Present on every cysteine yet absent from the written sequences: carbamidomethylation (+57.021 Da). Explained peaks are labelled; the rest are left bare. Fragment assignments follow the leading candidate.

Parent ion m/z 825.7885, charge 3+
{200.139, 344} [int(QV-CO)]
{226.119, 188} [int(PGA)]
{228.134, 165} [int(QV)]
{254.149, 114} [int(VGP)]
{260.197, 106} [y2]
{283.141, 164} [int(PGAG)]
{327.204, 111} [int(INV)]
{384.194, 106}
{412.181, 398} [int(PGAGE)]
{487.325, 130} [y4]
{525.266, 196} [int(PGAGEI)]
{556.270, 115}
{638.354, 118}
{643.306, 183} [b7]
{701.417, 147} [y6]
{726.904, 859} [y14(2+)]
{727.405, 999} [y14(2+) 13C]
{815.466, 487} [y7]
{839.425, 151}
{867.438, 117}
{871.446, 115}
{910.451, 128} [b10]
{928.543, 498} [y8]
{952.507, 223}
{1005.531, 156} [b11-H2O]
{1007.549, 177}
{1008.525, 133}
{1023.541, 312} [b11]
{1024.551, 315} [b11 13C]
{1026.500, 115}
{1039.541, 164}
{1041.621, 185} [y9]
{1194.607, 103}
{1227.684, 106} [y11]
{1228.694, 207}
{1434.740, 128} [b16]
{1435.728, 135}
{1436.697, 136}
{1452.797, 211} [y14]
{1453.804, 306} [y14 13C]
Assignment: GTEGAQVGPLIPGAGEIINVDNIIK 90%
Modifications: none
Molecular formula: C109H183N29O36
Cleavages seen: 10 of 24
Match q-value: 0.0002
Precursor neutral mass: 2474.344 Da
Residues whose order the peaks leave open: G1-V7, G8-L10, P12-A14, G15-E16, V20-D21, N22-I23, I24-K25

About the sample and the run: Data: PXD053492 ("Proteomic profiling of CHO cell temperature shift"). The sample under study is from Cricetulus griseus. Proteolysis: trypsin. Acquisition details: instrument Orbitrap Eclipse, fragmentation HCD.